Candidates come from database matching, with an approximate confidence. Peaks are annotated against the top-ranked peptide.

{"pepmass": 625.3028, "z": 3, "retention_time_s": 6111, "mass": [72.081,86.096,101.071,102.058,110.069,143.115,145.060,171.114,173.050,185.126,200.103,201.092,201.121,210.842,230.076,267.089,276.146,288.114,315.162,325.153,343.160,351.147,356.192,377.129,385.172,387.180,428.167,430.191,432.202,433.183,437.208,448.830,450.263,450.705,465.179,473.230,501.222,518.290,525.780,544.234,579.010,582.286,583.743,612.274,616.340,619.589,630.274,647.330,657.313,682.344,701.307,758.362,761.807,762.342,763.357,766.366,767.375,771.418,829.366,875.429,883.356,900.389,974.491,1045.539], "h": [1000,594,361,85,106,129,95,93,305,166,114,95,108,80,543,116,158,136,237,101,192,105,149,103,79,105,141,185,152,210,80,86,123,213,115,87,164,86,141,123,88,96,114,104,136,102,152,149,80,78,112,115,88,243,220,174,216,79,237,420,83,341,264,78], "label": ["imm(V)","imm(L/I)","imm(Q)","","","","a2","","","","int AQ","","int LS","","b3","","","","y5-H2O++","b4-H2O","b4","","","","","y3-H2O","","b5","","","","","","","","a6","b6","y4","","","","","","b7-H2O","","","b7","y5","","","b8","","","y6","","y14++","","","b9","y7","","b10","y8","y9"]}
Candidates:
* DGGLSAEAQAVIDEIEEK | 0.99
Molecular formula: C78H128N20O33; Theoretical neutral mass: 1872.8953 Da; Cleavages seen: 12 of 17; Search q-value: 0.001; Source protein: Glutamine synthetase 3 (glnA3, I3R176); Residues: 9-26; Protein's organism: Haloferax mediterranei; Peptide ends: one end was not made by the enzyme; Order not shown by the fragments: D1-G3, I15-K18

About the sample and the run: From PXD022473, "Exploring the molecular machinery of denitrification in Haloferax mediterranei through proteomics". Sample from Haloferax mediterranei ATCC 33500. The study characterises the membrane proteome of the haloarchaeon Haloferax mediterranei grown anaerobically with nitrate (denitrifying conditions). Membranes were solubilised with Triton X-100 into micelles, which were enriched for denitrification enzymes by two anion-exchange chromatography steps, and the crude extract and eluates were analysed by LC-MS/MS. Experimental condition: strain: R-4 (ATCC 33500); material: membrane fraction (detergent micelles); genotype: wild type; treatment: anaerobic with 50 mM nitrate (denitrifying); time: 6 days anaerobic incubation; medium: 20% salt water with 0.5% yeast extract; extract: Triton X-100 solubilised membrane proteins; method: reversed-phase peptide LC, positive ESI QTOF, Auto MS/MS. Proteins were subjected to digestion with trypsin. The method of fragmentation was CID.